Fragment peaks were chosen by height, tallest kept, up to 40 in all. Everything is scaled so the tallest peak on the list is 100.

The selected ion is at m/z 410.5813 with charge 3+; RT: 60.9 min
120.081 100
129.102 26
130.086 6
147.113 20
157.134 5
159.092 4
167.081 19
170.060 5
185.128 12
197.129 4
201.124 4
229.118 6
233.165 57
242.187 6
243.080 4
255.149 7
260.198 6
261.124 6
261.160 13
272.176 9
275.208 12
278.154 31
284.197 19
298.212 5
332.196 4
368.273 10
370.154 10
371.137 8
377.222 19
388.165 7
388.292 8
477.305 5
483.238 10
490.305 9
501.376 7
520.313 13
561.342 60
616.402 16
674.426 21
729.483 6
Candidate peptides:
* QMQILDIIKK [0.99]
Modifications: none
Share of listed intensity explained: 24%
Cleavages seen: 7 of 9
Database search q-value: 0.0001
From protein: LexA repressor (lexA, A0A857DJ77)
Position in protein: 9-18
Species: Dehalobacter restrictus
Precursor neutral mass: 1228.722 Da
Order not fixed by the main ion series: Q1-Q3
Fragment annotation:
147.113 y1
275.208 y2
388.292 y3
501.376 y4
616.402 y5
729.483 y6
388.165 b3
129.102 y1-H2O
130.086 y1-NH3
477.305 y8-NH3^2
243.080 b2-NH3
370.154 b3-H2O
371.137 b3-NH3
483.238 b4-H2O

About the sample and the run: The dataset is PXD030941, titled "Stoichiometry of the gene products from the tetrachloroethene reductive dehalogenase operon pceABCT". Species: Dehalobacter restrictus. The peptides come from proteins digested with trypsin. Which instrument and fragmentation? Orbitrap Exploris 480 and HCD.